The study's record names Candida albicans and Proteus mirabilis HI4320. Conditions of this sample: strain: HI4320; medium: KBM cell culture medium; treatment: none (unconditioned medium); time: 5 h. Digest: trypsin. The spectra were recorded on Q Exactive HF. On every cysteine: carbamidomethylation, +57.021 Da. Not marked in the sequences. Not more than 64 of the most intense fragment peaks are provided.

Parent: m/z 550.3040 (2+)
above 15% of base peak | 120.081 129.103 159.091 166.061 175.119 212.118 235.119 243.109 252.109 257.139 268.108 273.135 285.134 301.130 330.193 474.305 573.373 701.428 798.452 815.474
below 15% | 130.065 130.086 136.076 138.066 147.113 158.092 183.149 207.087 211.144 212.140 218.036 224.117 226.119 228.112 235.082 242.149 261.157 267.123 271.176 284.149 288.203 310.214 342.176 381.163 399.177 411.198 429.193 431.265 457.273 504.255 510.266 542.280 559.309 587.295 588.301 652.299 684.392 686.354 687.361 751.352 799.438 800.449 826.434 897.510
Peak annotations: y7 (815.474) | b2 (285.134) | y1 (175.119) | a2 (257.139) | y6 (701.428) | y4 (474.305) | imm(F) (120.081) | y5 (573.373) | int. HN (252.109) | int. NQ (243.109) | y7-NH3 (798.452) | b3 (399.177) | y2-NH3 (271.176) | int. NQV (342.176) | y1-NH3 (158.092) | b3-H2O (381.163) | b2-H2O (267.123) | y4-NH3 (457.273) | y2 (288.203)
Top hit: FHNQVSVLR
Certainty: firm
PTMs: none | Chemical formula: C49H78N16O13 | Matched intensity: 51% | Bond coverage: 6 of 8 | Order not fixed by the main ion series: F1-H2, S6-V7